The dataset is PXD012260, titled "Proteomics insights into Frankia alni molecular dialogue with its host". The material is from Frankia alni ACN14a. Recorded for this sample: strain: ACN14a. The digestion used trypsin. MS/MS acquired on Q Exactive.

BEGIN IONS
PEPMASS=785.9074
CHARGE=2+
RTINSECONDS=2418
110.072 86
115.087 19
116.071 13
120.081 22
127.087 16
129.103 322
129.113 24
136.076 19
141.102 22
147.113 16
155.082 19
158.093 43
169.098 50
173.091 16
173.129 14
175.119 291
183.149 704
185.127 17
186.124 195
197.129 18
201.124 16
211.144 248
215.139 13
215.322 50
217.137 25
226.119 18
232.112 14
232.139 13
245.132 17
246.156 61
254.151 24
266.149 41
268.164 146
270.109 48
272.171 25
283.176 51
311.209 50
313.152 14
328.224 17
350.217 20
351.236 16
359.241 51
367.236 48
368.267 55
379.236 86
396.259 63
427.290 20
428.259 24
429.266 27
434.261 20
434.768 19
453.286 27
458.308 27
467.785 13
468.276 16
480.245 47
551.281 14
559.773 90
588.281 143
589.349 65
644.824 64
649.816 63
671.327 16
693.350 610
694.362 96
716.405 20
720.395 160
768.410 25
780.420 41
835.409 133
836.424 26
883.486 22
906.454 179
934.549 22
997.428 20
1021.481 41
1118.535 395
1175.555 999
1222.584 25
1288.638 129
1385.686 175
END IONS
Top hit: GKPIGPDADMMVIAR
Estimated confidence: very high
Calculated mass: 1569.8007 Da | Mass error: -0.3 ppm | Bond coverage: 13 of 14 | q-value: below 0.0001 | Order taken from the database: G1-K2
Assignments: {"127.087": "internal GP-CO", "129.113": "imm R", "155.082": "internal GP", "158.093": "y1-NH3+", "169.098": "b2-NH3+", "175.119": "y1+", "183.149": "internal PI-CO", "185.127": "internal IA", "186.124": "b2+", "211.144": "internal PI", "246.156": "y2+", "266.149": "b3-NH3+", "268.164": "internal PIG", "270.109": "internal GPD", "283.176": "b3+", "359.241": "y3+", "368.267": "a4+", "379.236": "b4-NH3+", "396.259": "b4+", "453.286": "b5+", "458.308": "y4+", "480.245": "internal PIGPD", "551.281": "internal PIGPDA", "559.773": "y10++", "588.281": "y11++", "589.349": "y5+", "644.824": "y12++", "693.350": "y13++", "720.395": "y6+", "835.409": "y7+", "906.454": "y8+", "1021.481": "y9+", "1118.535": "y10+", "1175.555": "y11+", "1288.638": "y12+", "1385.686": "y13+"}